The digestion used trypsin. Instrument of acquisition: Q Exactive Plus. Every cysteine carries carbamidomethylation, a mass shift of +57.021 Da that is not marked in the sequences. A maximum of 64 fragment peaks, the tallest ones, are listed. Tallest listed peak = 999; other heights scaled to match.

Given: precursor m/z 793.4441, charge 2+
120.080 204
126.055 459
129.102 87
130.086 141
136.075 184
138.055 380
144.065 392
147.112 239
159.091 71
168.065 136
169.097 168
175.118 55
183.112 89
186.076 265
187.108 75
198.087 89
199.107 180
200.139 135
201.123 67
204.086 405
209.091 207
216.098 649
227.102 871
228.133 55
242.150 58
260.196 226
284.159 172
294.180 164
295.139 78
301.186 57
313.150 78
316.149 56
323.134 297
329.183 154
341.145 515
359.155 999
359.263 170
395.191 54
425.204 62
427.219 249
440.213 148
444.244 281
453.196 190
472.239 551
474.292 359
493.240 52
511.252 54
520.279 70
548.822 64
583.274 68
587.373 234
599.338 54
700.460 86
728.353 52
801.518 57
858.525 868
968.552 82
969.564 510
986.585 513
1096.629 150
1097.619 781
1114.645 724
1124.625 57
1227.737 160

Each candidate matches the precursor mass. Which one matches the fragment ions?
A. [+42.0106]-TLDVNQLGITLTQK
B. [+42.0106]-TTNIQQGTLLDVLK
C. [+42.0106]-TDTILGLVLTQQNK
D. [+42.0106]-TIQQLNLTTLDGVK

B ([+42.0106]-TTNIQQGTLLDVLK).

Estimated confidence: 0.99
Marked peaks: [(129.102, "y1-H2O"), (130.086, "y1-NH3"), (144.065, "b1"), (147.112, "y1"), (198.087, "int TN-H2O"), (200.139, "int NI-CO"), (216.098, "int TN"), (227.102, "b2-H2O"), (228.133, "int NI"), (242.150, "int IQ"), (260.196, "y2"), (329.183, "int TNI"), (341.145, "b3-H2O"), (359.155, "b3"), (359.263, "y3"), (444.244, "a4"), (472.239, "b4"), (474.292, "y4"), (548.822, "y10-H2O++"), (583.274, "b5-NH3"), (587.373, "y5"), (700.460, "y6"), (728.353, "b6"), (858.525, "y8"), (969.564, "y9-NH3"), (986.585, "y9"), (1096.629, "y10-H2O"), (1097.619, "y10-NH3"), (1114.645, "y10"), (1227.737, "y11")]